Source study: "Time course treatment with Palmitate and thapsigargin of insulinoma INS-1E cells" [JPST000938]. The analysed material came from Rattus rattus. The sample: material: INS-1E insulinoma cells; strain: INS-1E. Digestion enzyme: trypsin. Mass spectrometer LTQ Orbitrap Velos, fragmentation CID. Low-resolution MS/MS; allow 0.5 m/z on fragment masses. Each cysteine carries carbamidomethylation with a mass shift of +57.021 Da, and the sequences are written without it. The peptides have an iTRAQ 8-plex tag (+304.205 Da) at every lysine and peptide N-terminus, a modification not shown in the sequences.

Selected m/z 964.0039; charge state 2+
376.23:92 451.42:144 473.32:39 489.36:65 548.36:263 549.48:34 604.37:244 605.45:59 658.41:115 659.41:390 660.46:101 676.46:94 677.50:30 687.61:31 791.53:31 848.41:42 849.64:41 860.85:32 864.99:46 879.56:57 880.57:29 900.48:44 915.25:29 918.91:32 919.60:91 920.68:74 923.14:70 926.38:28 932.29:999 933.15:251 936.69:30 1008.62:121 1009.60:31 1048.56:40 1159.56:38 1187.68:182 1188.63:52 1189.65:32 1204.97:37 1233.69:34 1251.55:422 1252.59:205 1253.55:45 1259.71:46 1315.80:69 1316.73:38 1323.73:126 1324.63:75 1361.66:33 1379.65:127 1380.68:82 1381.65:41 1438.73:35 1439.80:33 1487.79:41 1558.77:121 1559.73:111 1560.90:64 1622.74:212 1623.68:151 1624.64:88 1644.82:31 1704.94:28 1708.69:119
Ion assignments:
1251.55: b9
659.41: y3-NH3
548.36: y2
604.37: b3
1252.59: b9 isotope
451.42: y1
1379.65: b10
1323.73: y9
1008.62: b6
658.41: y3-H2O
660.46: y3-NH3 isotope
676.46: y3
376.23: b1
919.60: y6
1380.68: b10 isotope
1324.63: y9 isotope
489.36: b2
605.45: b3 isotope
879.56: b5
1159.56: y8-NH3
1438.73: y10
1233.69: b9-H2O
549.48: y2 isotope
1361.66: b10-H2O
1439.80: y10 isotope
1009.60: b6 isotope
791.53: y4
677.50: y3 isotope
880.57: b5 isotope
First choice: ALDM[Oxidation]QEGADQPK (0.99)
Calculated monoisotopic mass: 1925.9978 Da
Mass error: -2.4 ppm
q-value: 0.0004
Source protein: 6-phosphofructo-2-kinase/fructose-2,6-bisphosphatase 2 (Pfkfb2, Q9JJH5)
Order not fixed by the main ion series: M4-Q5, G7-A8